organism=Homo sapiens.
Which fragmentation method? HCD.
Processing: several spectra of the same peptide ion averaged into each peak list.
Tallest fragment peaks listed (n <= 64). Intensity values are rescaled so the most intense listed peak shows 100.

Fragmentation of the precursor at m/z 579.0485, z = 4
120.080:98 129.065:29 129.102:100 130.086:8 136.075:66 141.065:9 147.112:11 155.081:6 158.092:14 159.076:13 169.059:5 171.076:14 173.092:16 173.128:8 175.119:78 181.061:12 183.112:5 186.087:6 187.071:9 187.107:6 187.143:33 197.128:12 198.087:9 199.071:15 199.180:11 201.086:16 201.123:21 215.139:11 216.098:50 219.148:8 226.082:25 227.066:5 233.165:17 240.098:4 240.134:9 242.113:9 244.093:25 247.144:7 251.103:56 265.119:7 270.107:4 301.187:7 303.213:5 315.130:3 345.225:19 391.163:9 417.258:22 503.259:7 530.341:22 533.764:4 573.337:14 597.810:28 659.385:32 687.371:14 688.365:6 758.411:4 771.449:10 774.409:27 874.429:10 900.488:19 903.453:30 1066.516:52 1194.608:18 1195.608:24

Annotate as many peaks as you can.
y1: 175.119
y2: 303.213
y3: 417.258
y4: 530.341
y5: 659.385
y6: 774.409
y7: 903.453
y8: 1066.516
y8²⁺: 533.764
y9: 1194.608
y9²⁺: 597.810
b2: 244.093
y1-NH3: 158.092
b2-H2O: 226.082
b2-NH3: 227.066
a2: 216.098
Y immonium: 136.075
y9 iso1: 1195.608

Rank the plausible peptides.
QDLVEDYKKKYEDEINKR
Confidence in the match: 99%
Alternatives: nothing close

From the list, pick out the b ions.
b2.

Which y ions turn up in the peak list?
y1, y2, y3, y4, y5, y6, y7, y8 and y9.

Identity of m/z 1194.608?
The peak at m/z 1194.608 belongs to y9, i.e. the last 9 residues (KYEDEINKR), charge 1+.

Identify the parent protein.
Keratin, type II cytoskeletal 2 epidermal (KRT2, P35908), residues 258 to 275.